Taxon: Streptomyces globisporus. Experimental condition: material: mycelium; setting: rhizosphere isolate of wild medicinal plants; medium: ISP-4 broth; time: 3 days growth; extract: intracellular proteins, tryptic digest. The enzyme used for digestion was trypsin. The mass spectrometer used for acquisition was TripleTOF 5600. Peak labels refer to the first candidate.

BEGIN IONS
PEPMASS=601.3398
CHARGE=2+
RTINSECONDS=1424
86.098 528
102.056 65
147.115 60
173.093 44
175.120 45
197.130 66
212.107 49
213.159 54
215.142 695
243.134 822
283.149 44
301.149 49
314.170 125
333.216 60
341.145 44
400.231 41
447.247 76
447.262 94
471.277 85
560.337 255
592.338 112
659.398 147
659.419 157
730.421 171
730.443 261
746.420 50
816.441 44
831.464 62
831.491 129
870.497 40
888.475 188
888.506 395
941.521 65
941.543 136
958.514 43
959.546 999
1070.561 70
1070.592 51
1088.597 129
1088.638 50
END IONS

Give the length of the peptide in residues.
12 residues in total.

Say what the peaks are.
- 147.115: y1
- 333.216: y3
- 447.262: y4
- 560.337: y5
- 659.419: y6
- 730.443: y7
- 831.491: y8
- 888.506: y9
- 959.546: y10
- 1088.597: y11
- 243.134: b2
- 314.170: b3
- 870.497: y9-H2O
- 941.543: y10-H2O
- 471.277: y10-H2O++
- 1070.592: y11-H2O
- 215.142: a2
- 592.338: p-H2O++
- 173.093: int(TA)
- 213.159: int(VL)
- 301.149: int(NSV)
- 86.098: immonium L/I
- 102.056: immonium E

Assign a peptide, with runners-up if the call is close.
LEAGTAVLNSVK, probability 0.99